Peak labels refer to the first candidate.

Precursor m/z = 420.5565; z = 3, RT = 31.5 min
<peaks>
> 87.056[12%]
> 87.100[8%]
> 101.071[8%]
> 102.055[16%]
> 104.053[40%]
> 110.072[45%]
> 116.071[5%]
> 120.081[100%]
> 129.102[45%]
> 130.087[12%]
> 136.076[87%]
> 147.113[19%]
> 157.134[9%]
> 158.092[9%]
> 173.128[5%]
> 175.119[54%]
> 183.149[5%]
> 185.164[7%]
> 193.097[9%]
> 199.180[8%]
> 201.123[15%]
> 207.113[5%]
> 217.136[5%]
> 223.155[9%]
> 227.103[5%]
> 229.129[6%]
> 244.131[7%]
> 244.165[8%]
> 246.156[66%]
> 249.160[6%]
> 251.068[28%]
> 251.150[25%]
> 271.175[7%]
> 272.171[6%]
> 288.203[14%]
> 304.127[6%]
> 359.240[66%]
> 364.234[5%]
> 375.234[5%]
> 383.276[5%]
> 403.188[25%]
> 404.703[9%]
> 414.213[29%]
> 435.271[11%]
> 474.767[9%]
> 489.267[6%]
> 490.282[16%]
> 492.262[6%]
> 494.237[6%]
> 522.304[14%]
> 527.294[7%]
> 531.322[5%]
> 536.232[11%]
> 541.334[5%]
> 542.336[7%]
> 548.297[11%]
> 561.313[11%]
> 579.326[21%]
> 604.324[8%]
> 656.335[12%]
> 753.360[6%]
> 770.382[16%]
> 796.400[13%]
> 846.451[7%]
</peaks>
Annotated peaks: Y immonium 136.076, y(3)+ 359.240, y(2)+ 246.156, y(1)+ 175.119, H immonium 110.072, M immonium 104.053, b(3)+ 414.213, LH internal 251.150, y(4)+ 490.282, b(6)+ 770.382, E immonium 102.055, b(5)+ 656.335, N immonium 87.056, y(1)-NH3+ 158.092, LH-CO internal 223.155, y(5)+ 604.324, b(4)+ 527.294, y(7)+ 846.451, b(6)-NH3+ 753.360, y(2)-NH3+ 229.129, HLEN internal 494.237, y(8)++ 492.262, a(2)+ 249.160, LHL internal 364.234
Possible identities:
- YLHLENMLAR (99%)
Modifications: none; Elemental formula: C56H90N16O15S; Share of listed intensity explained: 52%; Bonds covered: 8 of 9; Stretches of unproven order: Y1-L2
Further peaks fit a co-eluting peptide: KDYEFGSFLR [z=3] - b(2)+ 244.131, y(2)+ 288.203, y(3)+ 435.271, y(4)+ 522.304, b(4)+ 536.232, y(5)+ 579.326

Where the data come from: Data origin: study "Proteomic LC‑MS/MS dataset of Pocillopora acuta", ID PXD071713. Sampled organism(s): Pocillopora acuta. Sample details: material: whole larvae (pool of 10); time: stage 4 settler. Protease used: trypsin. Fragmentation was carried out by HCD, with Q Exactive HF as the instrument.